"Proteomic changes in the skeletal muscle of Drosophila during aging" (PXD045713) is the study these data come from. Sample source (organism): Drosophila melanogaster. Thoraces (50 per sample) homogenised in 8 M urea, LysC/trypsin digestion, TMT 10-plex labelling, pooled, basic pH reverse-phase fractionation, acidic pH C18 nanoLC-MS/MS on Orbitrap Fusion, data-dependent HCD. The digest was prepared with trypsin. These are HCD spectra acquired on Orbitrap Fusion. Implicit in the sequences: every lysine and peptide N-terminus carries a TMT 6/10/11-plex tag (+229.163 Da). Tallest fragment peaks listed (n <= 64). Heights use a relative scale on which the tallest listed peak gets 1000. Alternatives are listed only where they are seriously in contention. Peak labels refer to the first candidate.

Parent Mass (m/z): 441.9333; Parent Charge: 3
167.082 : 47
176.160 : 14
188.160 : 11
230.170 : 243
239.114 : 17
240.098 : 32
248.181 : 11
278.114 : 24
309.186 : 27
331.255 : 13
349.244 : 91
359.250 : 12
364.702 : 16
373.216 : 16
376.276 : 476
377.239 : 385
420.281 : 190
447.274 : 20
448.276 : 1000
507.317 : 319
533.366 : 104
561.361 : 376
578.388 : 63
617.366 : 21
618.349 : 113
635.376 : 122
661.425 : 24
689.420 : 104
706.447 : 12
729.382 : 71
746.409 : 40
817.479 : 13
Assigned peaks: 376.28 is y1 +K; 507.32 is y2 +M; 635.38 is y3 +Q; 377.24 is b1 +F; 448.28 is b2 +A; 561.36 is b3 +I; 689.42 is b4 +Q; 817.48 is b5 +Q; 359.25 is y1-NH3; 617.37 is y3-H2O; 618.35 is y3-NH3; 746.41 is y4-NH3; 349.24 is a1; 420.28 is a2; 533.37 is a3; 661.43 is a4; 230.17 is tag ion
Peptide: FAIQQMK - confident, 99%
Calculated mass: 1322.7786 Da
Precursor error: -0.4 ppm
Matched intensity: 90%
Backbone bonds with an ion: 6 of 6
From protein: Proline dehydrogenase 1, mitochondrial (slgA, Q04499)
Position in protein: 580-586
Organism: Drosophila melanogaster